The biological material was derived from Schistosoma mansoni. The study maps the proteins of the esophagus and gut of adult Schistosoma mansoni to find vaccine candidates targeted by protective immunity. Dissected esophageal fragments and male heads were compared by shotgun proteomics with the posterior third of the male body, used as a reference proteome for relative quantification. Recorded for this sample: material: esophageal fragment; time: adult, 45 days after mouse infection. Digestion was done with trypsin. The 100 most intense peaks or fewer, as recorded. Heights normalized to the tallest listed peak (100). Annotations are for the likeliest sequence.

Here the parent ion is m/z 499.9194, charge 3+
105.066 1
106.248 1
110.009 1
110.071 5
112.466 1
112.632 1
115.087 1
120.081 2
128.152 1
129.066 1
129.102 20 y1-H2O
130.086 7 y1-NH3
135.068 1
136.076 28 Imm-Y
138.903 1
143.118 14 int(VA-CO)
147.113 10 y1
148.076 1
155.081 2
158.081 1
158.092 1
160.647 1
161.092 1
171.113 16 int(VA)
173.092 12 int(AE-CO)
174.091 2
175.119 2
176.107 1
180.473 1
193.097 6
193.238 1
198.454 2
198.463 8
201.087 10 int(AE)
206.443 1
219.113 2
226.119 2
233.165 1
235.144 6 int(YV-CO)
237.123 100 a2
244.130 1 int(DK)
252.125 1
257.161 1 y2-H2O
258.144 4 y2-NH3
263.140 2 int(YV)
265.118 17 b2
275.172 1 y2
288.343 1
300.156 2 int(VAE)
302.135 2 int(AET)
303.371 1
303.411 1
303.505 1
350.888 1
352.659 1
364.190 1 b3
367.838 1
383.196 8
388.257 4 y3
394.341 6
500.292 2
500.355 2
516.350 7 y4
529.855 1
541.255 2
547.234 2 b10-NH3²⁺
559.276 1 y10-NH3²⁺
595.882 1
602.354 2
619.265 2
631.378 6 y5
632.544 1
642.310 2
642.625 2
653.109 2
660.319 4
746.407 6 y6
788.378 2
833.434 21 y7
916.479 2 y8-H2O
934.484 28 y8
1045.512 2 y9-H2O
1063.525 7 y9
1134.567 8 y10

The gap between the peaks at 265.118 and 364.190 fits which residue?
Here the gap is 99.072, a match for valine (V) with its residue mass of 99.068.

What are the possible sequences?
TYVAETSDDKLQK
Certainty: 0.99

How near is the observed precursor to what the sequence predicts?
Against the calculated m/z of 499.9192, the error is +0.3 ppm.